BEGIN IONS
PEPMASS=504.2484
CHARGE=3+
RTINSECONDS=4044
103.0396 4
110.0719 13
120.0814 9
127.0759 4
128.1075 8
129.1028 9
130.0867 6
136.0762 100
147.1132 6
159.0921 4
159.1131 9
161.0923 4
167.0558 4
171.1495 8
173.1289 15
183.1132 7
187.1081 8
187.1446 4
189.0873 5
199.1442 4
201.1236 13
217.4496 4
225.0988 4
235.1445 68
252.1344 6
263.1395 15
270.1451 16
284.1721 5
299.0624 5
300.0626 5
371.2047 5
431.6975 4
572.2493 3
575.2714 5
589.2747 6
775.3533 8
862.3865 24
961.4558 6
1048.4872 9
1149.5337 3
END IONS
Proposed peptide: YVVTSVSWW[+31.9898]SHK
Confidence in the match: 90%
Modified residues: dioxidation on W9; Molecular formula: C71H99N17O20; Precursor error: -1.2 ppm; Share of listed intensity explained: 84%; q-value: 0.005; Species: Homo sapiens; Residues the ladder does not order: Y1-V2
Interpreted peaks: Imm-H 110.07; y1-H2O 129.10; y1-NH3 130.09; Imm-Y 136.08; y1 147.11; Imm-W 159.09; internal SV-CO 159.11; internal TS-CO 161.09; internal VV-CO 171.15; internal VT-CO 173.13; internal VT-H2O 183.11; internal SV 187.11; internal TS 189.09; internal VV 199.14; internal VT 201.12; internal SH 225.10; a2 235.14; b2 263.14; y2 284.17; y3 371.20; y6²⁺ 431.70; y4-NH3 572.25; y9²⁺ 575.27; y4 589.27; y5 775.35; y6 862.39; y7 961.46; y8 1048.49; y9 1149.53

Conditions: Organism: Homo sapiens. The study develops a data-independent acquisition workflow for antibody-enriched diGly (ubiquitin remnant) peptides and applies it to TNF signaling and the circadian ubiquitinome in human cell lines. Recorded for this sample: strain: U2OS; material: cells; treatment: MG132 (proteasome inhibitor); dose: 10 µM; time: 4 h; medium: DMEM with 10% fetal bovine serum; extract: diGly (K-ε-GG) antibody enrichment; fraction: pool P2. Digestion of the proteins employed trypsin. The fragmentation method was HCD, and the measurements were made on Q Exactive.